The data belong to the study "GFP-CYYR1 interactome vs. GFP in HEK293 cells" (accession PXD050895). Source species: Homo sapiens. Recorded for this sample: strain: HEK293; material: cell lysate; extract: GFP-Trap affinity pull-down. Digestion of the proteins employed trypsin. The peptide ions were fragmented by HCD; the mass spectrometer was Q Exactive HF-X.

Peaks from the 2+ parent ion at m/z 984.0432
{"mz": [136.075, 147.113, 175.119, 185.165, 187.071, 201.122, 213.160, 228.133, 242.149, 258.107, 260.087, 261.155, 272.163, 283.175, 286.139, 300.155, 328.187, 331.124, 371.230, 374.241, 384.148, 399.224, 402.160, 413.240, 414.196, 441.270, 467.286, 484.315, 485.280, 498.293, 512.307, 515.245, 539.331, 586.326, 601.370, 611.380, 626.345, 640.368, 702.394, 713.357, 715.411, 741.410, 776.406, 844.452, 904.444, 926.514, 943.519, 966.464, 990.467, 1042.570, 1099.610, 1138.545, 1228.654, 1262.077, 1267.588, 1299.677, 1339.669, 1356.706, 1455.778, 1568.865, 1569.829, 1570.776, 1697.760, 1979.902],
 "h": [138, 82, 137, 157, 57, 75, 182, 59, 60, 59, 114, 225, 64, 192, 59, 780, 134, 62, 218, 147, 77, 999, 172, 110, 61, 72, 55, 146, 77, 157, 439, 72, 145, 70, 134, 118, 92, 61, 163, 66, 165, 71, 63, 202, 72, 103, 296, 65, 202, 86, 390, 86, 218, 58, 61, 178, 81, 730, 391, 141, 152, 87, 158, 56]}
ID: ADLVIVGAEGVVENGGIINK
Reliability: 0.99
Calculated mass: 1966.0735 Da | Precursor mass error: -0.8 ppm | Intensity explained: 64% | Backbone bonds with an ion: 14 of 19 | Protein match: Translation initiation factor eIF2B subunit alpha (EIF2B1, Q14232) | Species: Homo sapiens | Observed mass: 1966.072 Da | Residues whose order the peaks leave open: A1-D2, G7-A8, G10-V11, G15-I17
Fragment ions:
* 147.113 = y(1)
* 261.155 = y(2)
* 374.241 = y(3)
* 601.370 = y(6)
* 715.411 = y(7)
* 844.452 = y(8)
* 943.519 = y(9)
* 1099.610 = y(11)
* 1228.654 = y(12)
* 1356.706 = y(14)
* 1455.778 = y(15)
* 1568.865 = y(16)
* 187.071 = b(2)
* 300.155 = b(3)
* 399.224 = b(4)
* 512.307 = b(5)
* 611.380 = b(6)
* 272.163 = a(3)
* 371.230 = a(4)
* 484.315 = a(5)
* 185.165 = int. LV-CO
* 213.160 = int. LV
* 228.133 = int. IN
* 258.107 = int. GAE
* 286.139 = int. EGV
* 328.187 = int. DLV
* 441.270 = int. DLVI